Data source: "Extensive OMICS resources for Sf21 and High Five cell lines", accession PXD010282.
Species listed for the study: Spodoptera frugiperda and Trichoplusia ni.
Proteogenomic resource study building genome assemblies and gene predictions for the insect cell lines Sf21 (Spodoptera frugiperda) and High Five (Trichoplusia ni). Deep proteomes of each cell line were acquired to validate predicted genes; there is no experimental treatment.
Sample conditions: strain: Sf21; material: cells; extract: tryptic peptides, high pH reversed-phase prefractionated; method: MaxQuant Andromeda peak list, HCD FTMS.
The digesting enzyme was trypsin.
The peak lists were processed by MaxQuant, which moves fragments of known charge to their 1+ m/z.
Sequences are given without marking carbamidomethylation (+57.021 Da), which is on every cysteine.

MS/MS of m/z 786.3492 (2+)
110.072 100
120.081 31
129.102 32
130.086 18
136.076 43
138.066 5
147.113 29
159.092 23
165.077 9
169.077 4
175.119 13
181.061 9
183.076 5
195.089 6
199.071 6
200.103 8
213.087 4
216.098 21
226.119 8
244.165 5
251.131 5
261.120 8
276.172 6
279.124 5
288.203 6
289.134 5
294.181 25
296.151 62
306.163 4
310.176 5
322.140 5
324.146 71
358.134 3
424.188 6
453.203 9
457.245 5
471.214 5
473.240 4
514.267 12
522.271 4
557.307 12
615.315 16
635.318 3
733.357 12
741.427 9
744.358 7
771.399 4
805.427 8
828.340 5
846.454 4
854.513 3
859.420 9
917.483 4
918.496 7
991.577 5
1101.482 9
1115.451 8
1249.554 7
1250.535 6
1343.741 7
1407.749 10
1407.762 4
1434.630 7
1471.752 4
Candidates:
- HWFNNEETGYFK, probability 99%
Formula: C74H94N18O21
Monoisotopic mass: 1570.6841 Da
Precursor error: -0.2 ppm
Intensity explained: 66%
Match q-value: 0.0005
Peak identities:
147.113: y_1
294.181: y_2
457.245: y_3
514.267: y_4
615.315: y_5
744.358: y_6
1101.482: y_9
1434.630: y_11
324.146: b_2
471.214: b_3
828.340: b_6
1115.451: b_9
129.102: y_1-H2O
130.086: y_1-NH3
276.172: y_2-H2O
453.203: b_3-H2O
296.151: a_2
322.140: TGY internal
358.134: NNE internal
110.072: immonium H
120.081: immonium F
136.076: immonium Y
159.092: immonium W